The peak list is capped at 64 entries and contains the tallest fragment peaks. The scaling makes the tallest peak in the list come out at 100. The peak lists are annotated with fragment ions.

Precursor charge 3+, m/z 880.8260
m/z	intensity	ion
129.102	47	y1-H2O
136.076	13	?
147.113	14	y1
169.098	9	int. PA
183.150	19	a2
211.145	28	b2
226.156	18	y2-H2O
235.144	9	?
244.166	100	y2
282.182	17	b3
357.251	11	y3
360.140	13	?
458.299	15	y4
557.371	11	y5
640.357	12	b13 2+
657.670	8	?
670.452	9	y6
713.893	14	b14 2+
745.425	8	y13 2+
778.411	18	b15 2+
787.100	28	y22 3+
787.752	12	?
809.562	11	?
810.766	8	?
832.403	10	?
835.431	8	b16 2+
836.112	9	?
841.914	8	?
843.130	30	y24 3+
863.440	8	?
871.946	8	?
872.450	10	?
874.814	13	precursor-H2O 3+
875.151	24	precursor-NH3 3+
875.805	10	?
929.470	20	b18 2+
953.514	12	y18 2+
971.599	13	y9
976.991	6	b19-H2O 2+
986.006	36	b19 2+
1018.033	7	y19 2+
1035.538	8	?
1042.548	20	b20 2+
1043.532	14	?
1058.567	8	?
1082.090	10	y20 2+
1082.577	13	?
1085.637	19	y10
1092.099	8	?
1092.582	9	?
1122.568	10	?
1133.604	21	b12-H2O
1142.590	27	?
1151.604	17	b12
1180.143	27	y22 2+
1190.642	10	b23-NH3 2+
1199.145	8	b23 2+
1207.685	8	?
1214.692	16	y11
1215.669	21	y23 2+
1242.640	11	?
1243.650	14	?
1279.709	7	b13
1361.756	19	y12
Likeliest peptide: LPAPVKEGNSSAKFENGMLIVTLPK (99%)
Calculated monoisotopic mass: 2639.4357 Da
Error: +7.8 ppm
Taxon: Methanococcus maripaludis
Stretches of unproven order: P4-V5, G8-A12, G17-M18

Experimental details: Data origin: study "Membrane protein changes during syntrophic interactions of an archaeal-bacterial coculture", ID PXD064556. The study covers Nitratidesulfovibrio vulgaris str. Hildenborough and Methanococcus maripaludis S2. The sample: treatment: monoculture; material: whole cells; medium: CCMA medium, anaerobic, 37 °C; time: stationary phase. Protein cleavage by trypsin. Spectra were acquired by HCD fragmentation; the instrument was Orbitrap Exploris 480.